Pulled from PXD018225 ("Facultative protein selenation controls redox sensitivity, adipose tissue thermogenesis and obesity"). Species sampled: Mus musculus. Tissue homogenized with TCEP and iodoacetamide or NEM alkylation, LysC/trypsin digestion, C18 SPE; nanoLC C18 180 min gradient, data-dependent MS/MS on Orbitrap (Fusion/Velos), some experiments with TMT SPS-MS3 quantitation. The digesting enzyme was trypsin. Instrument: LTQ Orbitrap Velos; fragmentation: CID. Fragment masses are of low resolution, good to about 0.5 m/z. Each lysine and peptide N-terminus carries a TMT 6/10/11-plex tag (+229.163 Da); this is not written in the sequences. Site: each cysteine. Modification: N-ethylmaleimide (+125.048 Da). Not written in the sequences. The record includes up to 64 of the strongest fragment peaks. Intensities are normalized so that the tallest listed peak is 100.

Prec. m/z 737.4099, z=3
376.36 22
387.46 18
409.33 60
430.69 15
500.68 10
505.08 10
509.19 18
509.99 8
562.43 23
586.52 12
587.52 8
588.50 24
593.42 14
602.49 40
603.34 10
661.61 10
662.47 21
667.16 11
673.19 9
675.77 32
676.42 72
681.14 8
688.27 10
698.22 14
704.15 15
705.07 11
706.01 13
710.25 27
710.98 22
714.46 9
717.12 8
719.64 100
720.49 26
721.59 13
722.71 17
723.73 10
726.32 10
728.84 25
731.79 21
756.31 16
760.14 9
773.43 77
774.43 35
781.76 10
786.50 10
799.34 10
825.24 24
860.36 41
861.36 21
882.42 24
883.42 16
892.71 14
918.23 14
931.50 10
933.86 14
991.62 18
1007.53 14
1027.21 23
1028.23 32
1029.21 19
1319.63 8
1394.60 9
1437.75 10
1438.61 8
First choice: DKDISWFSPNGEK
Posterior probability: 0.99
Modifications: only the fixed ones
Molecular formula: C92[13C]12H159N20[15N]3O29
Precursor mass error: +4.1 ppm
Share of listed intensity explained: 52%
Bond coverage: 8 of 12
Organism: Mus musculus
Order not fixed by the main ion series: K2-D3, I4-W6, G11-E12
Peaks accounted for:
y1: 376.36
y3: 562.43
y4: 676.42
y5: 773.43
y5++: 387.46
y6: 860.36
y6++: 430.69
y7: 1007.53
y12++: 933.86
b3++: 409.33
b6++: 602.49
b7++: 675.77
b8: 1437.75
b8++: 719.64
b10++: 825.24
b12++: 918.23
y8-H2O++: 588.50
b6-H2O++: 593.42
y5 iso1: 774.43
y6 iso1: 861.36
b8 iso1: 1438.61